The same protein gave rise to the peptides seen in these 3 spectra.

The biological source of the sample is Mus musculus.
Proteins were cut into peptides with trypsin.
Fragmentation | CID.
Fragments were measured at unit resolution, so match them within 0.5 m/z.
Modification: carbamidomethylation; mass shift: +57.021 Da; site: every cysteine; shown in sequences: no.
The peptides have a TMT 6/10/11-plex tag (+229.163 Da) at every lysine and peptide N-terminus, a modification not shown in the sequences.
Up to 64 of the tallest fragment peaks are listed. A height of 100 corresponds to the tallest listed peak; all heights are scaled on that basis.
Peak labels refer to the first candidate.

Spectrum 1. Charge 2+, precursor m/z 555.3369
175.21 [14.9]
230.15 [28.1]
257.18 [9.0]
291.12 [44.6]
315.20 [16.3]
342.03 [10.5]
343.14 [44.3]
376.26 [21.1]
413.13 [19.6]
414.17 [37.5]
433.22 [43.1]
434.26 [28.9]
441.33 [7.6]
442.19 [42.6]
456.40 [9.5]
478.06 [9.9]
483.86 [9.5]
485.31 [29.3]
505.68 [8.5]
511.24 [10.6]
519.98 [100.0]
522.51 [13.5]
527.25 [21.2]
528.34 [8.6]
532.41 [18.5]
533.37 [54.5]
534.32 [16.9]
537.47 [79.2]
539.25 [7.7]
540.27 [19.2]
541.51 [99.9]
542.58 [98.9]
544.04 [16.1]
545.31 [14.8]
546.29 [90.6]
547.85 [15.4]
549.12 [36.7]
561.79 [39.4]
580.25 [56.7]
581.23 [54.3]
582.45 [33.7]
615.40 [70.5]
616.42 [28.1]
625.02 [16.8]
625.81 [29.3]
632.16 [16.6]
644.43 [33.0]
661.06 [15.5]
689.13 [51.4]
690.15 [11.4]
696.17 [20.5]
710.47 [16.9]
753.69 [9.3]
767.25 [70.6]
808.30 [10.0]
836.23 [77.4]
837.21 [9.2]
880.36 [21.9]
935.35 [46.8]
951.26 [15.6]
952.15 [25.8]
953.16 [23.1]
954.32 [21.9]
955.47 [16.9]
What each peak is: 175.21 = y1 +R, 478.06 = y4 +GFV, 625.02 = y5 +F, 696.17 = y6 +A, 767.25 = y7 +A, 343.14 = b1 +L, 414.17 = b2 +A, 485.31 = b3 +A, 632.16 = b4 +F, 689.13 = b5 +G, 836.23 = b6 +F, 935.35 = b7 +V, 315.20 = a1, 546.29 = parent-H2O++, 690.15 = b5 iso1, 837.21 = b6 iso1
Matches: {"LAAFGFVR": "high"}

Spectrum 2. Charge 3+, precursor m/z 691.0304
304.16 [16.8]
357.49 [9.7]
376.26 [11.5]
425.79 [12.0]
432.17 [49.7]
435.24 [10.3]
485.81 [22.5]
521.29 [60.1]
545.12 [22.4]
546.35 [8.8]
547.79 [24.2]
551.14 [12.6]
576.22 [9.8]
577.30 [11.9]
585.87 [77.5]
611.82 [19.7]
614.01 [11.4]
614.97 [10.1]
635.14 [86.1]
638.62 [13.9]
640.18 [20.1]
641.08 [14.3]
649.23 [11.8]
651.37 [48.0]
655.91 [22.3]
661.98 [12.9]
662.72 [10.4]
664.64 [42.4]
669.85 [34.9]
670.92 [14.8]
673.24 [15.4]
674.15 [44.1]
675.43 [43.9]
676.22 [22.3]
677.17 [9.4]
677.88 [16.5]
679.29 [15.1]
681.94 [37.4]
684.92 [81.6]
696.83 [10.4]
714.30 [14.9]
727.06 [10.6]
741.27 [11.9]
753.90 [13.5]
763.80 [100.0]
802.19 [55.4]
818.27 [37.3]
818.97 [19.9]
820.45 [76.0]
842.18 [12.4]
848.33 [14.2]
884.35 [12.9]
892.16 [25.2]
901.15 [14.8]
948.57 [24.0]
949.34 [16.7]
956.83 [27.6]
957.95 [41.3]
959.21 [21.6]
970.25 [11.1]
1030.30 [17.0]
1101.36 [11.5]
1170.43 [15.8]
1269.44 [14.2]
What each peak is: 304.16 = y2 +ER, 432.17 = y3 +Q, 545.12 = y4 +L, 674.15 = y5 +E, 802.19 = y6 +Q, 901.15 = y7 +V, 1030.30 = y8 +E, 1101.36 = y9 +A, 551.14 = y9++, 679.29 = y11++ +QQ, 714.30 = b4, 842.18 = b5 +Q, 970.25 = b6 +Q, 521.29 = b7++ +A, 1170.43 = b8 +E, 585.87 = b8++, 1269.44 = b9 +V, 635.14 = b9++, 763.80 = b11++ +QE, 820.45 = b12++ +L, 884.35 = b13++ or y7-NH3, 684.92 = parent-H2O+++
Matches: {"LGWQQQAEVQELQER": "high"}

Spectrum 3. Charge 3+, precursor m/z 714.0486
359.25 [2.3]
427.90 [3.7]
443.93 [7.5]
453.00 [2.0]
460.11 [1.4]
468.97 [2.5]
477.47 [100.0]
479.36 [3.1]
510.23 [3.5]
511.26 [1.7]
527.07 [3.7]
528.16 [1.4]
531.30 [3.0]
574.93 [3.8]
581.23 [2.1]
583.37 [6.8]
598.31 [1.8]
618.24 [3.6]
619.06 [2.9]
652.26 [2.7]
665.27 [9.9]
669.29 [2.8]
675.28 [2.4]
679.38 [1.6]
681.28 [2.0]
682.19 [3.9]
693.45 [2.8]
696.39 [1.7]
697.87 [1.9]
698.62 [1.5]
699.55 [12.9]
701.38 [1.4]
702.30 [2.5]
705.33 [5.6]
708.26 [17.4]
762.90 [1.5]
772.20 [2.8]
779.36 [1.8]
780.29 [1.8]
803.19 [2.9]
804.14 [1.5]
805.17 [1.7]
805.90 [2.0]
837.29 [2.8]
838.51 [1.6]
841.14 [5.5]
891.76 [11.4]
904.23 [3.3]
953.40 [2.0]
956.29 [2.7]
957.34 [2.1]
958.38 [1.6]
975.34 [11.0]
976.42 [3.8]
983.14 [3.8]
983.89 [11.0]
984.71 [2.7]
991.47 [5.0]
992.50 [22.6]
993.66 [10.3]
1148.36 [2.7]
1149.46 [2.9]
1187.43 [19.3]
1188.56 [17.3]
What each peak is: 953.40 = y9, 477.47 = y9++, 583.37 = y11++ +PD, 891.76 = y18++, 460.11 = b2 +ET, 618.24 = b4 +AS, 675.28 = b5 +G, 803.19 = b6 +Q, 904.23 = b7 +T, 975.34 = b8 +A, 1187.43 = b10 +PD, 983.89 = b18++, 510.23 = y4-NH3, 581.23 = y5-NH3, 652.26 = y6-NH3, 708.26 = parent-H2O+++, 804.14 = b6 iso1, 976.42 = b8 iso1, 1188.56 = b10 iso1
Matches: {"ETASGQTAPDVGQAAPVRR": "high"}

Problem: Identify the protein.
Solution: Microtubule-associated tumor suppressor candidate 2 homolog (Mtus2, Q3UHD3).

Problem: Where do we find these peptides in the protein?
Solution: ETASGQTAPDVGQAAPVRR (412-430), LAAFGFVR (833-840), LGWQQQAEVQELQER (1073-1087).

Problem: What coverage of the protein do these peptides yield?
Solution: 42 of the 1353 residues, or 3%.